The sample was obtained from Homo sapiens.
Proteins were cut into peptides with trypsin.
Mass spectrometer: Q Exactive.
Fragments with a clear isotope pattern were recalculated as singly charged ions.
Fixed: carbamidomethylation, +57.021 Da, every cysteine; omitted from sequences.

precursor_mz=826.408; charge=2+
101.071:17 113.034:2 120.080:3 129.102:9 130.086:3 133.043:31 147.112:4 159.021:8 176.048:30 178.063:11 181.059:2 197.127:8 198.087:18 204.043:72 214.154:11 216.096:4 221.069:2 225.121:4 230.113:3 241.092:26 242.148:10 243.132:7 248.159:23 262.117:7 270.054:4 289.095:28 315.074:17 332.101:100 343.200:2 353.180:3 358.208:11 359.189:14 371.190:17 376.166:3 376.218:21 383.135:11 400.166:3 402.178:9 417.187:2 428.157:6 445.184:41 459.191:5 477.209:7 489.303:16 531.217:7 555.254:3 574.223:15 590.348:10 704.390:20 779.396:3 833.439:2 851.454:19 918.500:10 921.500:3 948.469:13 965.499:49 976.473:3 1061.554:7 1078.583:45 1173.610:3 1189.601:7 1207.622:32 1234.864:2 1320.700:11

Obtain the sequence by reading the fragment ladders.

Precursor m/z 826.408, charge 2+, neutral mass 1650.801 Da.

For the y series, read from the C-terminus and start from water plus a proton (19.018):
y1 147.112: +128.094 = K
y2 248.159: +101.047 = T
y3 376.218: +128.059 = Q
y4 489.303: +113.085 = L/I
y5 590.348: +101.045 = T
y6 704.390: +114.042 = N
y7 851.454: +147.064 = F
y8 965.499: +114.045 = N
y9 1078.583: +113.084 = L/I
y10 1207.622: +129.039 = E
y11 1320.700: +113.078 = L/I
From the final y ion to the full peptide (MH+): 331.11 = residues left unassigned

b series | from N-terminus | start H+ (1.007):
b1 204.043: +203.036 = C(+57.02) with the terminal +43.01
b2 332.101: +128.058 = Q
b3 445.184: +113.083 = L/I
b4 574.223: +129.039 = E

We match the spectrum to [Carbamyl]-CQLEINFNTLQTK, calculated mass 1650.804 Da. The masses do not tell L from I, so that choice is not read from the ladders.

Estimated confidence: 90%
Annotated peaks:
101.071: imm Q
120.080: imm F
129.102: y1-H2O
130.086: y1-NH3
133.043: imm C(cam)
147.112: y1
176.048: a1
198.087: int(NT-H2O)
204.043: b1
214.154: int(QL-CO)
216.096: int(NT)
225.121: int(LE-H2O)
230.113: int(QT)
242.148: int(QL)
243.132: int(LE)
248.159: y2
262.117: int(NF)
315.074: b2-NH3
332.101: b2
353.180: int(QLE-H2O)
358.208: y3-H2O
359.189: y3-NH3
371.190: int(QLE)
376.218: y3
417.187: a3
428.157: b3-NH3
445.184: b3
477.209: int(NFNT)
489.303: y4
574.223: b4
590.348: y5
704.390: y6
851.454: y7
948.469: y8-NH3
965.499: y8
1061.554: y9-NH3
1078.583: y9
1207.622: y10
1320.700: y11